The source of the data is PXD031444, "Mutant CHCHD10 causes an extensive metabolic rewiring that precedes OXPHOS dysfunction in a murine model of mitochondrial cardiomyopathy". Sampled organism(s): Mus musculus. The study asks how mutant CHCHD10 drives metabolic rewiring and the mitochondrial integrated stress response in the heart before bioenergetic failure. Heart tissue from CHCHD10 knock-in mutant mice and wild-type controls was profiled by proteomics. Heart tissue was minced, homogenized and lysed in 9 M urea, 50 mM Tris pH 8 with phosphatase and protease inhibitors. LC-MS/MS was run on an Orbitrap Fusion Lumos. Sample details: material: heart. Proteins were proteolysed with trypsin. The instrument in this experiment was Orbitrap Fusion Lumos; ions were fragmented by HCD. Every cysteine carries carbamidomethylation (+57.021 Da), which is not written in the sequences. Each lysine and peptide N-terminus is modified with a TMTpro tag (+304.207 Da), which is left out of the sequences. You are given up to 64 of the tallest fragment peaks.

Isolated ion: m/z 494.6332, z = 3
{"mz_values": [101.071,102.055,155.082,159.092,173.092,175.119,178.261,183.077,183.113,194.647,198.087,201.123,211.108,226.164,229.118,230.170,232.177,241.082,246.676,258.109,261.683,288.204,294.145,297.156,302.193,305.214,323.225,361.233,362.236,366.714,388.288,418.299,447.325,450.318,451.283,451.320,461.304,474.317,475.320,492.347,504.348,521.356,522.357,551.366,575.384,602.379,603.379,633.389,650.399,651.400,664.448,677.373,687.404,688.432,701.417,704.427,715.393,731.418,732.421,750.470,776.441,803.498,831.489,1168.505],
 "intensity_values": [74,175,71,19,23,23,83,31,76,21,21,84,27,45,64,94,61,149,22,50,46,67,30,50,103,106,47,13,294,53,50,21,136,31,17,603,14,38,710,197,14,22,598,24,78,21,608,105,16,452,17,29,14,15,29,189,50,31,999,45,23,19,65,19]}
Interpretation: GLQEVEAK
Certainty: high, 99%
Elemental formula: C53[13C]14H114N12[15N]4O20
Precursor mass error: +2.1 ppm
Cleavages seen: 7 of 7
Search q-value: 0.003
Source protein: Obscurin (Obscn, A2AAJ9)
Observed mass: 1480.878 Da
Order taken from the database: none
Interpreted peaks:
- 451.320: y1
- 226.164: y1++
- 522.357: y2
- 261.683: y2++
- 651.400: y3
- 750.470: y4
- 362.236: b1
- 475.320: b2
- 603.379: b3
- 732.421: b4
- 831.489: b5
- 504.348: y2-H2O
- 633.389: y3-H2O
- 715.393: b4-NH3
- 447.325: a2
- 575.384: a3
- 704.427: a4
- 803.498: a5
- 201.123: internal-EV-CO
- 211.108: internal-EV-H2O
- 229.118: internal-EV
- 258.109: internal-QE
- 101.071: Q immonium
- 102.055: E immonium
- 305.214: whole tag